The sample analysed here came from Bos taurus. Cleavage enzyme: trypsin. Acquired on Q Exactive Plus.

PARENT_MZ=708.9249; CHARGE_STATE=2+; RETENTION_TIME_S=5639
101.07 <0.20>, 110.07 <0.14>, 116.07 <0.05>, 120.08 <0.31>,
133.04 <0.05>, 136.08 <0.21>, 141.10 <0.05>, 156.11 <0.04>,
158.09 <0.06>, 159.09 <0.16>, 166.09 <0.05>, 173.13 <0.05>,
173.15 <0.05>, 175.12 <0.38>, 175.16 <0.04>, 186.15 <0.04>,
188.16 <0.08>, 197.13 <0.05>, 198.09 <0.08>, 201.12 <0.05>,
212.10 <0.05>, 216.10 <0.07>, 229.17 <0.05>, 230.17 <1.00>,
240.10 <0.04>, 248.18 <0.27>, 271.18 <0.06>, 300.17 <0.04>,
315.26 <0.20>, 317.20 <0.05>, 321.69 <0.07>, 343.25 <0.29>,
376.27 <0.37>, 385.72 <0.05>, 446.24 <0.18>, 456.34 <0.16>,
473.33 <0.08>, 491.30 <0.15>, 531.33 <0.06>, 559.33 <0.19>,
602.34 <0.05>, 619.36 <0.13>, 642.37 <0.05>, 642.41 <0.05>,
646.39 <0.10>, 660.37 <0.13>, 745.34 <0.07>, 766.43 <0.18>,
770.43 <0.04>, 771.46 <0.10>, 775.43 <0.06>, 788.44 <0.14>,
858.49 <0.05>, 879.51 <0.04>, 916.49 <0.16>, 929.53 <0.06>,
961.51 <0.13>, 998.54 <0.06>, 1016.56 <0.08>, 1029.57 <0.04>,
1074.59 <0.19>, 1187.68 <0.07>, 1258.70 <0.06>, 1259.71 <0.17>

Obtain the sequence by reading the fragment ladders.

A precursor at m/z 708.9249 with charge 2+ means a neutral mass of 1415.835 Da.

From the C-terminus, the y series, with water plus one proton (19.018) as its origin:
y1 175.12: +156.10 = R
y? 646.39: +471.27 = unidentified residues
y? 775.43: +129.04 = E
y? 961.51: +186.08 = W
y? 1074.59: +113.08 = L/I
Step from the last y ion to MH+: 342.25 = L/I with the terminal +229.16

With a proton (1.007) as the starting point, the b ladder from the N-terminus reads:
b1 343.25: +342.24 = L/I with the terminal +229.16
b2 456.34: +113.09 = L/I
b4 771.46: +315.12 = possibly E + W
b5 858.49: +87.03 = S
b6 929.53: +71.04 = A
b7 1016.56: +87.03 = S
From the last b ion to the whole peptide (MH+ - H2O): 382.27 = unidentified residues

b 1016.56 plus y 175.12 differs from the neutral mass plus two protons by 226.17 = tentatively L/I + L/I

Putting the steps together: (tmt)-LLWESAS<226.17>R. This is not a full sequence. L = Leu or Ile.

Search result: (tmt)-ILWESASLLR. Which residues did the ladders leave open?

LL accounts for the 226.17 gap (calc. 226.168).
The whole peptide comes to 1415.834 Da, against 1415.835 measured.

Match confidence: 0.99
Interpreted peaks: 175.12 = y1, 646.39 = y6, 775.43 = y7, 961.51 = y8, 1074.59 = y9, 343.25 = b1, 456.34 = b2, 771.46 = b4, 858.49 = b5, 929.53 = b6, 1016.56 = b7, 158.09 = y1-NH3, 271.18 = y2-NH3, 998.54 = b7-H2O, 315.26 = a1, 159.09 = imm(W), 230.17 = cleaved tag